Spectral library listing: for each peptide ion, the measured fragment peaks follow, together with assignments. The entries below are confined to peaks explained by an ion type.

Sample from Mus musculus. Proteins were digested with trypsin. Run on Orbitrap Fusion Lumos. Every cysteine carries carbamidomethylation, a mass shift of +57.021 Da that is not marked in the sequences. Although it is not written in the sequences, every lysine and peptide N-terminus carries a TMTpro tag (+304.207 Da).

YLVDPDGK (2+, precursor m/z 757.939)
136.0754 4 imm(Y)
213.0868 3 internal DP
305.2141 34 cleaved tag
440.2825 33 a1
451.3196 16 y1
468.2772 82 b1
508.3408 61 y2
553.3661 11 a2
581.3612 49 b2
623.3676 6 y3
652.4343 6 a3
680.4292 20 b3
702.4105 6 y4-H2O
720.4203 100 y4
795.4559 65 b4
835.4464 17 y5
934.5134 7 y6
1007.5357 7 b6
1047.5989 8 y7
Confidence in the match: very high, 99%

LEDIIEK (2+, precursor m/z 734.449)
305.2139 64 cleaved tag
390.3029 27 a1
418.2980 60 b1
451.3194 91 y1
547.3409 18 b2
580.3616 28 y2
662.3676 100 b3
693.4458 16 y3
747.4587 6 a4
775.4514 28 b4
806.5298 14 y4
888.5355 21 b5
921.5578 6 y5
1017.5774 15 b6
1050.5981 7 y6
Confidence in the match: high, 85%
Close rivals: LEDLLEK - very low, 5%; IEDLIEK - very low, 5%

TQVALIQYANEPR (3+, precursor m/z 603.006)
136.0754 18 imm(Y)
175.1186 13 y1
242.1495 6 internal IQ
255.1447 16 y2-NH3
272.1713 45 y2
305.2141 18 cleaved tag
406.2617 12 b1
430.2058 5 y7-H2O²⁺
515.2570 8 y4
534.3203 65 b2
586.2937 21 y5
605.3936 7 a3
633.3889 45 b3
676.4306 5 a4
704.4254 100 b4
749.3568 44 y6
789.5152 5 a5
817.5091 41 b5
859.4048 6 y7-H2O
860.3888 12 y7-NH3
877.4150 44 y7
930.5942 4 b6
990.4988 21 y8
1103.5825 10 y9
Confidence in the match: very high, 99%

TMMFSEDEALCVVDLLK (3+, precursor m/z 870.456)
120.0804 35 imm(F)
232.1109 13 internal CV-CO
245.0763 21 internal ED
260.1058 7 internal CV
305.2141 20 cleaved tag
316.1141 6 internal DEA
332.1083 13 internal SED
406.2617 9 b1
451.3195 100 y1
461.1515 7 internal SEDE
474.1994 11 internal EALC
479.1769 7 internal FSED
537.3023 25 b2
564.4037 44 y2
668.3425 52 b3
677.4874 13 y3
792.5140 14 y4
815.4110 57 b4
884.4328 7 b5-H2O
891.5823 16 y5
902.4420 23 b5
1031.4849 27 b6
1146.5118 33 b7
1257.5411 6 b8-H2O
1275.5555 37 b8
1346.5925 36 b9
1459.6764 8 b10
Confidence in the match: very high, 99%